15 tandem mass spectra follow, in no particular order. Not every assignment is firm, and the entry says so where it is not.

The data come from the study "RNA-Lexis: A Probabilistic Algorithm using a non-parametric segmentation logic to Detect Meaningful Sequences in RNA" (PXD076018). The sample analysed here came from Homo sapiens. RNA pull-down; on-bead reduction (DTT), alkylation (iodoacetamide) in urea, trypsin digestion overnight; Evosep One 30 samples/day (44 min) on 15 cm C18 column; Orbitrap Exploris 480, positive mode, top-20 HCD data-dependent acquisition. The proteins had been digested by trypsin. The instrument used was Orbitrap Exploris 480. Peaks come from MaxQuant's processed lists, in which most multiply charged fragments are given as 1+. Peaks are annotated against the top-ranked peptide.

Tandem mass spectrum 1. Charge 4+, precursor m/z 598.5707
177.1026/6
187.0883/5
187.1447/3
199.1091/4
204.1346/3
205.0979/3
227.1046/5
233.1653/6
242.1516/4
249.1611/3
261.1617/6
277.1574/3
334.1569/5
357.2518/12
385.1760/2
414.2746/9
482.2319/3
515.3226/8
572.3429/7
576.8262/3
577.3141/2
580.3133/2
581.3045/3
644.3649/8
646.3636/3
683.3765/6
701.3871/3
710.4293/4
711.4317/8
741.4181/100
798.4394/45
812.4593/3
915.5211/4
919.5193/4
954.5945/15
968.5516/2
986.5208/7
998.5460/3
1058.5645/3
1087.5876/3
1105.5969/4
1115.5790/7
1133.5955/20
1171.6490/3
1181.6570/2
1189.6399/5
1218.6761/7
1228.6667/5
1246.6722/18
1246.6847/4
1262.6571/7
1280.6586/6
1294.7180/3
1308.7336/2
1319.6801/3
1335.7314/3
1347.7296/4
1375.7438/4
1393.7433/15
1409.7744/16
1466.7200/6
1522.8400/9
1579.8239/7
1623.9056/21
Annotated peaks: internal-PE-CO at 199.1091, internal-PE at 227.1046, internal-FI-CO at 233.1653, y5-H2O++ at 249.1611, internal-FI at 261.1617, internal-FW at 334.1569, y3+ at 357.2518, b3-NH3+ at 385.1760, y5+ at 515.3226, y6+ at 644.3649, y7+ at 741.4181, y8+ at 812.4593, b8+ at 986.5208, a9+ at 1105.5969, b9-H2O+ at 1115.5790, b9+ at 1133.5955, a10+ at 1218.6761, b10-H2O+ at 1228.6667, b10+ at 1246.6722, b11-H2O+ at 1375.7438, b11+ at 1393.7433, b12+ at 1579.8239
Peptide: [Carbamidomethyl]-ESKKEDLVFIFWAPESAPLK, 0.15 / ESK[Carbamidomethyl]KEDLVFIFWAPESAPLK, 0.10 / ESKK[Carbamidomethyl]EDLVFIFWAPESAPLK, 0.10
Localization is not certain.
Neutral mass: 2390.254 Da

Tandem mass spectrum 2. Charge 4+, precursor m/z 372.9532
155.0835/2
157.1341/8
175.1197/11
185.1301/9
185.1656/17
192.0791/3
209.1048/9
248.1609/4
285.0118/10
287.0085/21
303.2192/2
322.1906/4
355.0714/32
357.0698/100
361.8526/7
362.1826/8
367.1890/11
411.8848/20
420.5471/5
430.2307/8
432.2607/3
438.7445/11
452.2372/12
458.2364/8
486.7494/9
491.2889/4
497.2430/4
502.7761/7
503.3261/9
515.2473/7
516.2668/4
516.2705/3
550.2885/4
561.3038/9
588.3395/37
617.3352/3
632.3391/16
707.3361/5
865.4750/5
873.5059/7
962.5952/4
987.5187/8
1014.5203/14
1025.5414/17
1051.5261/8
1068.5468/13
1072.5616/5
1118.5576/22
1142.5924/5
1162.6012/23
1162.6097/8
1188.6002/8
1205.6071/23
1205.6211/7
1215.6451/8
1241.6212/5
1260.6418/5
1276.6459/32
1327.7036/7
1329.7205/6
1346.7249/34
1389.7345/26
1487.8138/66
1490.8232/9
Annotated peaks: a2+ at 185.1656, y2+ at 248.1609, internal-IAH at 322.1906, b10+++ at 367.1890, y5+ at 491.2889, b10++ at 550.2885, y6+ at 588.3395, y10-NH3+ at 1051.5261, y10+ at 1068.5468, y11+ at 1205.6071, b12+ at 1241.6212, y12+ at 1276.6459, y13+ at 1389.7345
Peptide: VIAHGK[Carbamyl]DHPTAATK, 0.65 / [Carbamyl]-VIAHGKDHPTAATK, 0.20
Localization is not certain.
Protein: Pyruvate carboxylase, mitochondrial (PC, P11498); Neutral mass: 1487.784 Da

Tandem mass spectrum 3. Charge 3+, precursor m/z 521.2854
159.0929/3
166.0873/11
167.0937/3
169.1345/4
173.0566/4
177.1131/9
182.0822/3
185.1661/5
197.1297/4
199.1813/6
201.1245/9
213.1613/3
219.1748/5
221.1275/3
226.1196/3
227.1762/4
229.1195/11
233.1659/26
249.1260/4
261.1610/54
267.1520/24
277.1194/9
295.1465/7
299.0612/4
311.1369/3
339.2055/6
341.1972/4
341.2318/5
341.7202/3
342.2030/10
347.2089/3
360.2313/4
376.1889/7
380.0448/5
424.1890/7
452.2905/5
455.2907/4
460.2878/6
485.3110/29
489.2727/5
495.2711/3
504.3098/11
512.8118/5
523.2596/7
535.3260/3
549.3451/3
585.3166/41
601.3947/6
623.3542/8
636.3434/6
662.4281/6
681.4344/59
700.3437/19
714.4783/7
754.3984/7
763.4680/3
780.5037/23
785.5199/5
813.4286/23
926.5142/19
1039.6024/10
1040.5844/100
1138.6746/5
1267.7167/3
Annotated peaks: a2+ at 267.1520, b2+ at 295.1465, y2+ at 341.1972, internal-EVI at 342.2030, internal-FEV at 376.1889, b3+ at 424.1890, internal-EVIL at 455.2907, internal-FEVI at 489.2727, b4+ at 523.2596, y4+ at 585.3166, b5+ at 636.3434, y5+ at 700.3437, y6+ at 813.4286, y7+ at 926.5142, y8+ at 1039.6024, y9+ at 1138.6746, y10+ at 1267.7167
Peptide: FFEVILIDPFH[Carbamidomethyl]K, 0.65 / FFEVILIDPFHK[Carbamidomethyl], 0.10
Localization is not certain.
Neutral mass: 1560.834 Da

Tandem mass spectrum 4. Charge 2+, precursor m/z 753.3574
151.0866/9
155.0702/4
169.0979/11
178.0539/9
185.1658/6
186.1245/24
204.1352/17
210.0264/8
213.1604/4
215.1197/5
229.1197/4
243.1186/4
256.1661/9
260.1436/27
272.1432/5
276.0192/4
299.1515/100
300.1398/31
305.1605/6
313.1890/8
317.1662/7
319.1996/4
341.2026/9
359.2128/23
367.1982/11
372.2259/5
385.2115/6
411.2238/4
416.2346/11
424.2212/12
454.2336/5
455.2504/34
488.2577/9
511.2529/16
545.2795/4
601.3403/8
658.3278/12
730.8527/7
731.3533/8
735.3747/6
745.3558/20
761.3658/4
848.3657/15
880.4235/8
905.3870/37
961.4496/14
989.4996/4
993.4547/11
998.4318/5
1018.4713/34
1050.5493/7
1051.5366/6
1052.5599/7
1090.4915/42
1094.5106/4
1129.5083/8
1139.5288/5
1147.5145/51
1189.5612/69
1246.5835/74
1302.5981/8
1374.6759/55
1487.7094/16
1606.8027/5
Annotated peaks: nothing assigned
Peptide: no confident match
Neutral mass: 1504.700 Da

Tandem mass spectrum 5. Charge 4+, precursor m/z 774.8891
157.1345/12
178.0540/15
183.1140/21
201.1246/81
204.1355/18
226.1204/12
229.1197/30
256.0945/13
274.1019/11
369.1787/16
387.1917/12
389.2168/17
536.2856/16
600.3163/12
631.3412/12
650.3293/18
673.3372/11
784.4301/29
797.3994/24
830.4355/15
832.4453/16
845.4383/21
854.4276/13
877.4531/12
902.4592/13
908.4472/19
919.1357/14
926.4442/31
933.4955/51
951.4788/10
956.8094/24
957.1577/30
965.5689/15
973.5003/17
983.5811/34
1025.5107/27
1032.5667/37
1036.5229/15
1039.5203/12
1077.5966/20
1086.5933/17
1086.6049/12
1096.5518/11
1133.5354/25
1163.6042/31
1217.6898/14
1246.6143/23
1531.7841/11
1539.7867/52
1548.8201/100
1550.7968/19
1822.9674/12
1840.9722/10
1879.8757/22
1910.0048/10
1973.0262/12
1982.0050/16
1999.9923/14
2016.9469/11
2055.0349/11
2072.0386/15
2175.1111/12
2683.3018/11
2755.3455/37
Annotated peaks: nothing assigned
Peptide: not identified
Neutral mass: 3095.527 Da

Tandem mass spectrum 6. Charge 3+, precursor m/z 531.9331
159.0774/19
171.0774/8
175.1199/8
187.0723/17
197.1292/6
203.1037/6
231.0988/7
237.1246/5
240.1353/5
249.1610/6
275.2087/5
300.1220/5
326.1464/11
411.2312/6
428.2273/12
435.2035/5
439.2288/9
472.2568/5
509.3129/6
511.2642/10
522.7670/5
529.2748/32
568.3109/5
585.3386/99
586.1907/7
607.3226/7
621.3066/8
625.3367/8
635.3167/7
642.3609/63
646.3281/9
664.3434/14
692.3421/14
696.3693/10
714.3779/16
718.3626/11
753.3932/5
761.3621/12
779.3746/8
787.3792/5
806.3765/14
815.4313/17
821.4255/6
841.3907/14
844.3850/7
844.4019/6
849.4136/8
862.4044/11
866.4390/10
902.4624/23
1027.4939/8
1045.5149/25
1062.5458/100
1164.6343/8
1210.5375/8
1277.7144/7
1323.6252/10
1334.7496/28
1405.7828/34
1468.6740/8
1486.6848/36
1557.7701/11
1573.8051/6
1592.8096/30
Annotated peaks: internal-PNN at 326.1464, b3+ at 428.2273, internal-PNNL at 439.2288, b4-H2O+ at 511.2642, b4+ at 529.2748, y5-NH3+ at 568.3109, y5+ at 585.3386, a5+ at 664.3434, b5+ at 692.3421, y6-H2O+ at 696.3693, y6+ at 714.3779, b6-H2O+ at 761.3621, b6+ at 779.3746, y7+ at 815.4313, b7-H2O+ at 862.4044, y8+ at 902.4624
Peptide: NK[Carbamidomethyl]QTYSTEPNNLK, 0.45 / [Carbamidomethyl]-NKQTYSTEPNNLK, 0.25
Localization is not certain.
Neutral mass: 1592.777 Da

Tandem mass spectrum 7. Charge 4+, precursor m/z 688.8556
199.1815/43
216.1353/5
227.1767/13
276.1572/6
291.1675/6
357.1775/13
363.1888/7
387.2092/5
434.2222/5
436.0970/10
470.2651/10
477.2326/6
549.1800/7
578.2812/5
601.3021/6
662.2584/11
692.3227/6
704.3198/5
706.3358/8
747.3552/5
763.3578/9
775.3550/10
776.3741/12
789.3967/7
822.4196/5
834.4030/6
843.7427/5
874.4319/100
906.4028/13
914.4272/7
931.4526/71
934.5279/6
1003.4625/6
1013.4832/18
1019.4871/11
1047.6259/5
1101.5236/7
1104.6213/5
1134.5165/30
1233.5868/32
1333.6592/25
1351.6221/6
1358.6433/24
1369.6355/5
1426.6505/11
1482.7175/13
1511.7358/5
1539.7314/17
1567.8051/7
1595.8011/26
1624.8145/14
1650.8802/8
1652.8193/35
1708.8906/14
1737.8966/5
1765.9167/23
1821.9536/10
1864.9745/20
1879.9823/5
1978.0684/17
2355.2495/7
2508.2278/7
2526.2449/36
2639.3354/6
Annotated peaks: a2+ at 199.1815, b2+ at 227.1767, y2+ at 291.1675, b3+ at 387.2092, internal-C[Carbamidomethyl]C[Carbamidomethyl]D at 436.0970, y4+ at 477.2326, internal-IC[Carbamidomethyl]C[Carbamidomethyl]D at 549.1800, y5+ at 578.2812, b5+ at 662.2584, y6+ at 692.3227, a6+ at 747.3552, y7+ at 763.3578, b6+ at 775.3550, y21+++ at 789.3967, y8+ at 834.4030, y9-NH3+ at 914.4272, y9+ at 931.4526, b8+ at 1003.4625, a13+ at 1567.8051, b13+ at 1595.8011, y15+ at 1650.8802, b14+ at 1708.8906, b15+ at 1821.9536, y17+ at 1864.9745, y18+ at 1978.0684, y22-H2O+ at 2508.2278, y22+ at 2526.2449, y23+ at 2639.3354
Peptide: LIC[Carbamidomethyl]C[Carbamidomethyl]DILDVLDKHLIPAANTGESK[Carbamidomethyl], 0.40 / LIC[Carbamidomethyl]C[Carbamidomethyl]DILDVLDKHLIPAANTGE[Carbamidomethyl]SK, 0.30
Localization is not certain.
Neutral mass: 2751.393 Da

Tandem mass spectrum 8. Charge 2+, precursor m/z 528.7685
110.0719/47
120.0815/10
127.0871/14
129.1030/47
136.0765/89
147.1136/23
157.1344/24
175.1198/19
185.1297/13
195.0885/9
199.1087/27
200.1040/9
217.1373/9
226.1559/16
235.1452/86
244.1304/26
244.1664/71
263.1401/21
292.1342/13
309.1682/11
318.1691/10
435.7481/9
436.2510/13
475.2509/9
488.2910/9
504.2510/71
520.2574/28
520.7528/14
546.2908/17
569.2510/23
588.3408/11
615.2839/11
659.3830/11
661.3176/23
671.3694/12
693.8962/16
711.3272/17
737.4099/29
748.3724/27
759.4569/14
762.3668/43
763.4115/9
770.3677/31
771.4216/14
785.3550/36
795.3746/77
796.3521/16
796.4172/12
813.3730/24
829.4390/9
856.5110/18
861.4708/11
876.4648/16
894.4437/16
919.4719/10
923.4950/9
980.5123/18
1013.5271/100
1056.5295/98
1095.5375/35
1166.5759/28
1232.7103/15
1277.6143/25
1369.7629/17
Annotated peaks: immonium H at 110.0719, immonium F at 120.0815, y1-H2O+ at 129.1030, y1+ at 147.1136, y2-H2O+ at 226.1559, y2+ at 244.1664, b2+ at 309.1682, y4+ at 488.2910, precursor-NH3++ at 520.2574, b4+ at 569.2510, y6+ at 748.3724, b6-NH3+ at 796.3521, b6+ at 813.3730, y7+ at 876.4648, precursor+ at 1056.5295
Peptide: [Carbamyl]-HKEMPFPK, 0.60 / HK[Carbamyl]EMPFPK, 0.30
Localization is not certain.
Protein: Beta-casein (CSN2, P02666); Neutral mass: 1055.522 Da

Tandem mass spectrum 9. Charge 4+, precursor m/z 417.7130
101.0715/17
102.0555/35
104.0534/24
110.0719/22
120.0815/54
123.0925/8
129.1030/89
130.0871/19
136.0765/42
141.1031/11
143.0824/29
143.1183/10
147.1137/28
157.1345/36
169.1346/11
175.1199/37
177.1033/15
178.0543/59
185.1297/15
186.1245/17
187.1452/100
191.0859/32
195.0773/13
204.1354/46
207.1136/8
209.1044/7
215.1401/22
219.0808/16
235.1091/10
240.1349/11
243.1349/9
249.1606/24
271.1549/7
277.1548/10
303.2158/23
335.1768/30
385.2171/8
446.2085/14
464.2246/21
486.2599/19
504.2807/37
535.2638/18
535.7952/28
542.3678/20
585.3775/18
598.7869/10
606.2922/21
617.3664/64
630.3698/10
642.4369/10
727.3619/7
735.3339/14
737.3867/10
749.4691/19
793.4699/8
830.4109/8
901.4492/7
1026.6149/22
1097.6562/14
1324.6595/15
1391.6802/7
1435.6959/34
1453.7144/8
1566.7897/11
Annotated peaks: immonium E at 102.0555, immonium M at 104.0534, immonium F at 120.0815, y1-H2O+ at 129.1030, y1-NH3+ at 130.0871, y1+ at 147.1137, y2-H2O+ at 186.1245, a2+ at 187.1452, y2+ at 204.1354, b2+ at 215.1401, y3+ at 335.1768, y4-H2O+ at 446.2085, y4+ at 464.2246, y5+ at 535.2638, y10++ at 598.7869, y6+ at 606.2922, y12++ at 727.3619, y7+ at 735.3339, y11+ at 1324.6595, y12-H2O+ at 1435.6959, y12+ at 1453.7144, y13+ at 1566.7897
Peptide: TIEKFEK[Carbamidomethyl]EAAEMGK, 0.55 / TIEKFE[Carbamidomethyl]KEAAEMGK, 0.10
Localization is not certain.
Neutral mass: 1666.823 Da

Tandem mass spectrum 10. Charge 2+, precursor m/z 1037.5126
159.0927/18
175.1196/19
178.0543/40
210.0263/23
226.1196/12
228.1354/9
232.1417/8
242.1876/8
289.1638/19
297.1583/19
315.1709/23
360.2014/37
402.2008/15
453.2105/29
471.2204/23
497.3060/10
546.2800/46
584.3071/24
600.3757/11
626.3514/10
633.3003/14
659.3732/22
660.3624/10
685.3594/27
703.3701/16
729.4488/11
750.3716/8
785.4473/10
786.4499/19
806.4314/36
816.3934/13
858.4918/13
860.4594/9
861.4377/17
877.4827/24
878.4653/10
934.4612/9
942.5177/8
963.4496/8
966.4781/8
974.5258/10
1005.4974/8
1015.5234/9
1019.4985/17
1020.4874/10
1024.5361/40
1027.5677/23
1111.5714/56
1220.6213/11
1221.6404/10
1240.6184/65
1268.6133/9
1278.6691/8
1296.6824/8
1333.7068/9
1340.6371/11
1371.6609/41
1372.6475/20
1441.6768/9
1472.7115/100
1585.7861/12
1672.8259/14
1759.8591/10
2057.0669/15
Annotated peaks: immonium W at 159.0927, y1+ at 175.1196, b2-H2O+ at 226.1196, y2+ at 232.1417, y3+ at 289.1638, b3-H2O+ at 297.1583, b3+ at 315.1709, y4+ at 360.2014, b4+ at 402.2008, b5-H2O+ at 471.2204, y5+ at 546.2800, b6-H2O+ at 584.3071, y6+ at 659.3732, b7-H2O+ at 685.3594, b7+ at 703.3701, y7+ at 806.4314, b8-H2O+ at 816.3934, y8-NH3+ at 860.4594, y8+ at 877.4827, b9+ at 963.4496, y9+ at 1024.5361, y10+ at 1111.5714, y11+ at 1240.6184, y12+ at 1371.6609, y13+ at 1472.7115, y14+ at 1585.7861, y15+ at 1672.8259, y16+ at 1759.8591
Peptide: [Carbamyl]-LSASSLTMESFAFLWAGGR, 0.80
Neutral mass: 2073.011 Da

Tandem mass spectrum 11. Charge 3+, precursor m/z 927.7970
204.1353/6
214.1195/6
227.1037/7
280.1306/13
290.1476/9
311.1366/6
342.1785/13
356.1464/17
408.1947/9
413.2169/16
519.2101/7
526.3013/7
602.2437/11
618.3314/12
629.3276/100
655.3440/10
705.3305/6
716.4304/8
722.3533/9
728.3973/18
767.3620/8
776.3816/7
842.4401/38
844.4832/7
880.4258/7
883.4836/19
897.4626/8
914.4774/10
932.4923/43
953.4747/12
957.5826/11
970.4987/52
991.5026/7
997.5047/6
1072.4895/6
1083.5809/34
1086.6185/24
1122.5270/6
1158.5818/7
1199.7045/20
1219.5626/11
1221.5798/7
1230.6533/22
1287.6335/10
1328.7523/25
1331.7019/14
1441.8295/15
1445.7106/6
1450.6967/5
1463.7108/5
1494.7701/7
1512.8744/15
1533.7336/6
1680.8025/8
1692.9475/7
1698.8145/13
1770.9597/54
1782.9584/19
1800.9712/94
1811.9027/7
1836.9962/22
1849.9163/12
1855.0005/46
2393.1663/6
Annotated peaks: internal-NV at 214.1195, internal-PE at 227.1037, y2+ at 290.1476, internal-QNV at 342.1785, internal-PEE at 356.1464, internal-PYF at 408.1947, internal-PEEY at 519.2101, internal-PYFPI at 618.3314, y5+ at 629.3276, b5-NH3+ at 705.3305, b5+ at 722.3533, y6+ at 728.3973, b12++ at 776.3816, y7+ at 842.4401, b7-H2O+ at 914.4774, b7+ at 932.4923, y8-NH3+ at 953.4747, y8+ at 970.4987, y9+ at 1083.5809, b9+ at 1158.5818, y10+ at 1230.6533, b10+ at 1287.6335, y11+ at 1331.7019, b11+ at 1450.6967, y12+ at 1494.7701, b12-H2O+ at 1533.7336, b13-H2O+ at 1680.8025, b13+ at 1698.8145, b14+ at 1811.9027, y15+ at 1849.9163
Peptide: EK[Carbamidomethyl]PYFPIPEEYTFIQNVPLEDR, 0.55 / E[Carbamidomethyl]KPYFPIPEEYTFIQNVPLEDR, 0.10
Localization is not certain.
Neutral mass: 2780.369 Da

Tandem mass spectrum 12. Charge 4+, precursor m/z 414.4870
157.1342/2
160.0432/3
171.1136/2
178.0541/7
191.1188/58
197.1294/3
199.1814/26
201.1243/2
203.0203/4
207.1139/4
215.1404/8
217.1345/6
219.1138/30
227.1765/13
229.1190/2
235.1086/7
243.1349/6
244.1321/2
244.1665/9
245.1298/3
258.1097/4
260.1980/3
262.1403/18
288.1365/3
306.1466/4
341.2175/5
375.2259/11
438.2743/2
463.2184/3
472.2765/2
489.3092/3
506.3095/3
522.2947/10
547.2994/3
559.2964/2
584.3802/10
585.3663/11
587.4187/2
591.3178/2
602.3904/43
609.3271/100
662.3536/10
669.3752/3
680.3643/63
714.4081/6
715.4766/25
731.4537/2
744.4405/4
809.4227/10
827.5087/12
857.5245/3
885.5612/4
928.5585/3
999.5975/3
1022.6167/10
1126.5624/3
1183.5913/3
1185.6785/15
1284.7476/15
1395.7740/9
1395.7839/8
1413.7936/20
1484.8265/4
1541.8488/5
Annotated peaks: b2+ at 171.1136, y2+ at 260.1980, y7+ at 885.5612, y8+ at 1022.6167, y9+ at 1185.6785, y10+ at 1284.7476, y11-H2O+ at 1395.7740, y11+ at 1413.7936, y12+ at 1484.8265, y13+ at 1541.8488
Peptide: IGAEVYHNLK[Carbamidomethyl]NVIK, 0.20 / IGAEVYH[Carbamidomethyl]NLKNVIK, 0.10
Localization is not certain.
Neutral mass: 1653.919 Da

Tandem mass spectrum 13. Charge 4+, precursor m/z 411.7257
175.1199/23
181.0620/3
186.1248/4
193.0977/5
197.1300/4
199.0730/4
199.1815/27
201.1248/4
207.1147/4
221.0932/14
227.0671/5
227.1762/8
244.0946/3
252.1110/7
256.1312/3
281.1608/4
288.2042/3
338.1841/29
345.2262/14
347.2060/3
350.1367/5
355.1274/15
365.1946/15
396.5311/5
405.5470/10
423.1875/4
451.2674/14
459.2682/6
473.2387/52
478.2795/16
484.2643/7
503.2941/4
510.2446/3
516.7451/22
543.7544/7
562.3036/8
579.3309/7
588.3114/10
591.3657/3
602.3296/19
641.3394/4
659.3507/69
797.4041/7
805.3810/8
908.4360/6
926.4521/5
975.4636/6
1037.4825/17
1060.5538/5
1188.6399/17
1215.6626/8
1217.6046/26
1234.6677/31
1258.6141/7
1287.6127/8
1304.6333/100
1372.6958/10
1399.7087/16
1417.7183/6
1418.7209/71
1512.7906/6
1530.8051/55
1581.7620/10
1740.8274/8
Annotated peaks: y1+ at 175.1199, a2+ at 199.1815, b2+ at 227.1762, y8++ at 516.7451, y7+ at 975.4636, y9+ at 1217.6046, y10-NH3+ at 1287.6127, y10+ at 1304.6333, y11-H2O+ at 1399.7087, y11+ at 1417.7183, y12-H2O+ at 1512.7906, y12+ at 1530.8051
Peptide: LLLSK[Carbamidomethyl]GHSC[Carbamidomethyl]YRPR, 0.70
Neutral mass: 1642.874 Da

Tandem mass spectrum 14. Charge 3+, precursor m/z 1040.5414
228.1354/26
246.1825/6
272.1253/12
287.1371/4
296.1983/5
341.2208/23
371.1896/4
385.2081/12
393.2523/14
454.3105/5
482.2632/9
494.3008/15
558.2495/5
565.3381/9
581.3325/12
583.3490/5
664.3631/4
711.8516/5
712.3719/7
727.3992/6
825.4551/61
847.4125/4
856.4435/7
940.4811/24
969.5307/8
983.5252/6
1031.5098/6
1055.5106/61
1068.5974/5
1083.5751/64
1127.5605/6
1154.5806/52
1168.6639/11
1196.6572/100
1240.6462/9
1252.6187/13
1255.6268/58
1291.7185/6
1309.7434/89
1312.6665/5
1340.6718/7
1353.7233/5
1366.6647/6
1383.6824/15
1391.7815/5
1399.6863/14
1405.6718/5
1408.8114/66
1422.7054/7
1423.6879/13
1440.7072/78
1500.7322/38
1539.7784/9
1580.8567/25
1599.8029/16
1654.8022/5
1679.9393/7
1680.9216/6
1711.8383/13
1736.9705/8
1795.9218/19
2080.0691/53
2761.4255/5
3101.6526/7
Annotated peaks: b2+ at 228.1354, y2+ at 246.1825, internal-VGD at 272.1253, internal-GQT at 287.1371, b3+ at 341.2208, internal-LVGD at 385.2081, y3+ at 393.2523, y4+ at 494.3008, y5+ at 565.3381, b5+ at 583.3490, y13-H2O++ at 711.8516, y7+ at 825.4551, y16-H2O++ at 847.4125, y8+ at 940.4811, b18++ at 983.5252, y9+ at 1055.5106, b9+ at 1083.5751, y10+ at 1154.5806, a10+ at 1168.6639, b10+ at 1196.6572, y11+ at 1255.6268, b11+ at 1309.7434, y12-NH3+ at 1366.6647, y12+ at 1383.6824, b12-NH3+ at 1391.7815, b12+ at 1408.8114, y13-H2O+ at 1422.7054, y13-NH3+ at 1423.6879, y13+ at 1440.7072, y14+ at 1539.7784, b14+ at 1580.8567, y15+ at 1654.8022, b15+ at 1679.9393, y16+ at 1711.8383, y25-H2O+ at 2761.4255
Peptide: NIILEEGK[Carbamidomethyl]EILVGDVGQTVDDPYATFVK, 0.50 / NIILEE[Carbamidomethyl]GKEILVGDVGQTVDDPYATFVK, 0.10 / NIILEEGKE[Carbamidomethyl]ILVGDVGQTVDDPYATFVK, 0.10
Localization is not certain.
Neutral mass: 3118.602 Da

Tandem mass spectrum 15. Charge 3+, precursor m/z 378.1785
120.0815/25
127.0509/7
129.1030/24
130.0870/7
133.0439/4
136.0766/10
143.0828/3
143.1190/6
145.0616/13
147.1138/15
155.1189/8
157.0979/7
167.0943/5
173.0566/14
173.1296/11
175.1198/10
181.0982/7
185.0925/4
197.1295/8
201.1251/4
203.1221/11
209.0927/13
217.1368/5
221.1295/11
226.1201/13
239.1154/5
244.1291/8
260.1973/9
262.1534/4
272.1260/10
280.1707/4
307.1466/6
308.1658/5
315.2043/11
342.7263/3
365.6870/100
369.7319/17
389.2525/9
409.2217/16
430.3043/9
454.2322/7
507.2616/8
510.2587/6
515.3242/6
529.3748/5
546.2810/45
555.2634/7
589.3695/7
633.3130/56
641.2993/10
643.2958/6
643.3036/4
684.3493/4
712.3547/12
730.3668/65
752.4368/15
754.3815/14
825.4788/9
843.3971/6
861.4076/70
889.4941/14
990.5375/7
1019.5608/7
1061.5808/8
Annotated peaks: immonium F at 120.0815, internal-GV-CO at 129.1030, a2+ at 145.0616, internal-GV at 157.0979, b2+ at 173.0566, y1+ at 175.1198, internal-PS at 185.0925, a3+ at 244.1291, y2+ at 262.1534, b3+ at 272.1260, y6++ at 365.6870, y3+ at 409.2217, y4+ at 546.2810, y5+ at 633.3130, y6-H2O+ at 712.3547, y6+ at 730.3668, y7-H2O+ at 843.3971, y7+ at 861.4076
Peptide: N[Deamidated]GVMPSHFSR, 0.95
Modified residues: deamidation on N1; Theoretical neutral mass: 1131.5131 Da; Precursor mass error: +0.5 ppm; Share of listed intensity explained: 57%; Protein: Small ribosomal subunit protein eS19 (RPS19, P39019); Neutral mass: 1131.514 Da